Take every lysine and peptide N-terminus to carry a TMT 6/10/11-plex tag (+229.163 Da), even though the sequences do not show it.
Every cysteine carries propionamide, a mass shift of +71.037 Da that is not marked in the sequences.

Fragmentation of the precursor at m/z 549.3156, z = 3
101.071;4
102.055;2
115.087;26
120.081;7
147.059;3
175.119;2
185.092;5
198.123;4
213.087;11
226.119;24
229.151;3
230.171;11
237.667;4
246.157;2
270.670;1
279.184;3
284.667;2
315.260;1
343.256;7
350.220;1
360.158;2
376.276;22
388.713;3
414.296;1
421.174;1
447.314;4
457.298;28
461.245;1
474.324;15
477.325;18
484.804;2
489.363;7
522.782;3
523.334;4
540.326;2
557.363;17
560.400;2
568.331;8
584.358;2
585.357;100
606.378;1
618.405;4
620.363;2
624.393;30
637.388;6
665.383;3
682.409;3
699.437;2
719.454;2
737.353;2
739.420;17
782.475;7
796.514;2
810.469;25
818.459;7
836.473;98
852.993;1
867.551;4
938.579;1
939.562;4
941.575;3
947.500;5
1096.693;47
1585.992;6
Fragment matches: 376.28 is y1 | 477.33 is y2 | 624.39 is y3 | 739.42 is y4 | 836.47 is y5 | 343.26 is b1 | 457.30 is b2 | 585.36 is b3 | 682.41 is b4 | 810.47 is b5 | 606.38 is y3-H2O | 818.46 is y5-H2O | 947.50 is y6-NH3 | 522.78 is y7-NH3++ | 568.33 is b3-NH3 | 665.38 is b4-NH3 | 315.26 is a1 | 557.36 is a3 | 782.48 is a5 | 185.09 is internal-PD-CO | 198.12 is internal-QP-CO | 213.09 is internal-PD | 226.12 is internal-QP | 360.16 is internal-PDF | 101.07 is Imm-Q | 120.08 is Imm-F | 230.17 is intact tag
Best hit: LNQPQPDFTK (very strong, 99%)
Mods: only the fixed ones
Molecular formula: C69[13C]8H122N16[15N]2O21
Theoretical neutral mass: 1644.9241 Da
Matched intensity: 72%
Cleavages seen: 9 of 9
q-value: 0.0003
From protein: Unconventional myosin-Id (Myo1d, Q5SYD0)
Residues the ladder does not order: none

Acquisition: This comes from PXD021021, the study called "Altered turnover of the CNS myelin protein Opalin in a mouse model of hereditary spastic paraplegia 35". The analysed material came from Mus musculus. Cleavage enzyme: trypsin. Measured on LTQ Orbitrap Velos. Fragment m/z values are singly charged equivalents where a charge could be assigned, and as recorded otherwise.